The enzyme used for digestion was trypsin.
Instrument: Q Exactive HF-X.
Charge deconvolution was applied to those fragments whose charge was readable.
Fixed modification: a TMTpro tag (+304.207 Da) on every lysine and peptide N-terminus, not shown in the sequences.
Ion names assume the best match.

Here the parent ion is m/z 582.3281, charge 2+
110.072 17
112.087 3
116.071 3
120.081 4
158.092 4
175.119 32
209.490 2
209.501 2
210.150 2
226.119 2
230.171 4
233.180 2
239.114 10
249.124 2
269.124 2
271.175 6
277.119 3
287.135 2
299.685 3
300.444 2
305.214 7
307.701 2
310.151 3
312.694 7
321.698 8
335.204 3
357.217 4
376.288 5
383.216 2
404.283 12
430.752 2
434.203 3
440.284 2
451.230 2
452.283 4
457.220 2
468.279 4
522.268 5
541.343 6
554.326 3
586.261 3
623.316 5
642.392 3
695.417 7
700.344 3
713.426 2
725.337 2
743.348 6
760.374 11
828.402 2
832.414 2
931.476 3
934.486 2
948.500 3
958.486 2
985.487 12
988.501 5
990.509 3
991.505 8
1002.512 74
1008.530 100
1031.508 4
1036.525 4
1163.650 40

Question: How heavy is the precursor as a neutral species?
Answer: Mass (neutral) 1162.642 Da, computed as (m/z − 1.00728) × 2.

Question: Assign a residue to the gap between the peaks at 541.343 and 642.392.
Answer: The residue mass of threonine (T) is 101.048, which matches the gap of 101.049.

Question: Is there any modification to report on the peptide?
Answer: No modifications to list.

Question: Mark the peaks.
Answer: y1+ = 175.119; y3+ = 451.230; y4+ = 522.268; y5+ = 623.316; y6+ = 760.374; b1+ = 404.283; b2+ = 541.343; b3+ = 642.392; b4+ = 713.426; b4++ = 357.217; b5++ = 430.752; y1-NH3+ = 158.092; y2-NH3+ = 287.135; y3-NH3+ = 434.203; y6-NH3+ = 743.348; b4-H2O+ = 695.417; a1+ = 376.288; precursor+ = 1163.650; int. HTA = 310.151; int. HTAF = 457.220; immonium H = 110.072; immonium R-NH3 = 112.087; immonium F = 120.081; whole tag = 305.214

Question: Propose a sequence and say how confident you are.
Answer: VHTAFER
Probability correct: 99%
Could also be: -

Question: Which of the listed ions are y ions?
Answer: y1, y3, y4, y5 and y6.

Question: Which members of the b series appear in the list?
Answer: b1, b2, b3, b4 and b5.

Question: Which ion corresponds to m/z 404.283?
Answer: Assignment for m/z 404.283: b1+, i.e. the first residue (V), charge 1+.